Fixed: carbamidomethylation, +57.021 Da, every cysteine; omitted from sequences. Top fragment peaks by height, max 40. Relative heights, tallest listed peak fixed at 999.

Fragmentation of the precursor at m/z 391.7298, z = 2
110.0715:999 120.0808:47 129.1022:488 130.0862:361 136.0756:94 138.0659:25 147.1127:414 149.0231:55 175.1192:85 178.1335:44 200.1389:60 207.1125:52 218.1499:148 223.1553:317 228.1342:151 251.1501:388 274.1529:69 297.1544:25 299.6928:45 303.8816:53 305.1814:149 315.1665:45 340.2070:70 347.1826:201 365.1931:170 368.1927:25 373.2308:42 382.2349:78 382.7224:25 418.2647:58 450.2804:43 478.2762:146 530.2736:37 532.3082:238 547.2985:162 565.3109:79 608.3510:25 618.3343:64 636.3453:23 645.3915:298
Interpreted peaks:
ion	m/z
y1	147.1127
y2	218.1499
y3	305.1814
y4	418.2647
y5	532.3082
y6	645.3915
b2	251.1501
b3	365.1931
b4	478.2762
b5	565.3109
b6	636.3453
y1-H2O	129.1022
y1-NH3	130.0862
y2-H2O	200.1389
b3-H2O	347.1826
b5-H2O	547.2985
b5-H2O²⁺	274.1529
b6-H2O	618.3343
a2	223.1553
a4	450.2804
a6	608.3510
precursor-H2O²⁺	382.7224
internal LN	228.1342
internal NLS-H2O	297.1544
internal NLS	315.1665
imm. H	110.0715
Best match: HLNLSAK
Reliability: 99%
Runners-up: none found
Calculated monoisotopic mass: 781.4446 Da
Precursor error: +0.5 ppm

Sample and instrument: The specimen is from Homo sapiens. Experimental condition: material: right atrium biopsy; clinical group: mitral valve regurgitation; fraction: 7. Protein digestion was performed with trypsin. Which instrument and fragmentation? Q Exactive and HCD.